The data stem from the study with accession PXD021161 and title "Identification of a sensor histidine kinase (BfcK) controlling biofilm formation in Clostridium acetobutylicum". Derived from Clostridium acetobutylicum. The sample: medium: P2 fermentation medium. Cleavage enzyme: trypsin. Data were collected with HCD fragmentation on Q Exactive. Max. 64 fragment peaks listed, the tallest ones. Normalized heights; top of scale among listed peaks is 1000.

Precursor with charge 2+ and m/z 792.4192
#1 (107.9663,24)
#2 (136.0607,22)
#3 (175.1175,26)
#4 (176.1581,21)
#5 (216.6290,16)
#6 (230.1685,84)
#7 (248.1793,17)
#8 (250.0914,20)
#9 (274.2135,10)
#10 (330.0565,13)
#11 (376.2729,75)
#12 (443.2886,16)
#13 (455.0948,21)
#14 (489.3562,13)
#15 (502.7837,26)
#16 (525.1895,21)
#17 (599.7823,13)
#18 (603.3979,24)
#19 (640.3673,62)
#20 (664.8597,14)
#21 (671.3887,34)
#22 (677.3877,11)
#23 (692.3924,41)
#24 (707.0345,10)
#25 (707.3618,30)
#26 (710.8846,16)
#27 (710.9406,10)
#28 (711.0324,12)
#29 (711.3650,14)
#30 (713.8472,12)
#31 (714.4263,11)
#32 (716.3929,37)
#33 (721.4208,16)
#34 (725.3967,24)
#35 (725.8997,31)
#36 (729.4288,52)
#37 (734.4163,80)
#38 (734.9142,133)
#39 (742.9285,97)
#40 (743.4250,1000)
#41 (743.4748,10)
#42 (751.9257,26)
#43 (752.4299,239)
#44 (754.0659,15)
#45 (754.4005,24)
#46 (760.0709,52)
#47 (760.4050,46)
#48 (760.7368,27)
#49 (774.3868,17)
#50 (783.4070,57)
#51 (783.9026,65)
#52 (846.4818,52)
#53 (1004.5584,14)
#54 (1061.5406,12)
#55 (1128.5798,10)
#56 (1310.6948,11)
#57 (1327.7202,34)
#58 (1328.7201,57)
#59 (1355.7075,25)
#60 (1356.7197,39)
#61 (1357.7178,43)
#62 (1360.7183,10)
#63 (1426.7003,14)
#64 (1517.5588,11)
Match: (tmt)-GRNT(ph)NENIK(tmt) [99%]
Mods: a TMT 6/10/11-plex tag on the N-terminus, phosphorylation on T4 and a TMT 6/10/11-plex tag on K9; Theoretical neutral mass: 1582.8234 Da; Precursor mass error: +0.3 ppm; Share of listed intensity explained: 47%; Cleavages seen: 5 of 8; Order taken from the database: G1-R2, N3-T4, N5-E6
Peaks accounted for: precursor-H3PO4²⁺ at 743.4250, intact tag at 230.1685, y1 at 376.2729, precursor-NH3²⁺ at 783.9026, b4-H3PO4 at 640.3673, precursor-H2O²⁺ at 783.4070, y5 at 846.4818, y3 at 603.3979, b2 at 443.2886, y2 at 489.3562, y4-H2O at 714.4263